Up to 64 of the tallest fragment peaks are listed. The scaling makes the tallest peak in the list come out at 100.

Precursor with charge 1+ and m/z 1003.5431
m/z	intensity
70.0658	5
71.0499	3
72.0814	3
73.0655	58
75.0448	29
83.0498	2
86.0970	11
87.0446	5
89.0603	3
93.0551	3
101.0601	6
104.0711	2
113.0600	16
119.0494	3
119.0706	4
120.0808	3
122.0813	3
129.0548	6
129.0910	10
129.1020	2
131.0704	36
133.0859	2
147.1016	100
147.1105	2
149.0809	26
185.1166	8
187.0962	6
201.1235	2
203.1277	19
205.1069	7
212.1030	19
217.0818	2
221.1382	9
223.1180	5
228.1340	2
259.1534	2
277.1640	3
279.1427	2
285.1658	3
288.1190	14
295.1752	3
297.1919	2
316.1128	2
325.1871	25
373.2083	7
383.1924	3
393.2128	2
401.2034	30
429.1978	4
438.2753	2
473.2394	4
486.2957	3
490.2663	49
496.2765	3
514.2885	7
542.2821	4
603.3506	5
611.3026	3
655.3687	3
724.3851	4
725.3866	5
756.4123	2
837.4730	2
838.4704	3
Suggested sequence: SEAIIPNIF 0.99
Precursor error: -2.8 ppm | Intensity explained: 29% | Backbone bonds with an ion: 7 of 8 | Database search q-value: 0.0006 | Source protein: Huntingtin (HTT, P42858) | Position in protein: 1490-1498 | Order taken from the database: S1-E2
Ions assigned:
m/z 393.21: y(3)
m/z 490.27: y(4)
m/z 603.35: y(5)
m/z 217.08: b(2)
m/z 288.12: b(3)
m/z 401.20: b(4)
m/z 514.29: b(5)
m/z 725.39: b(7)
m/z 838.47: b(8)
m/z 473.24: y(4)-NH3
m/z 383.19: b(4)-H2O
m/z 496.28: b(5)-H2O
m/z 373.21: a(4)
m/z 486.30: a(5)
m/z 325.19: int(IPN)
m/z 70.07: immonium P
m/z 86.10: immonium L/I
m/z 120.08: immonium F

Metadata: Derived from Homo sapiens. Experimental condition: strain: HMy2.C1R transfected with HLA-B*40:02; material: B lymphoblastoid cells; extract: HLA class I-bound peptides (W6/32 immunoaffinity, acid elution). Proteolytic digestion was not part of the sample preparation. The peptide ions were fragmented by HCD; the mass spectrometer was Q Exactive.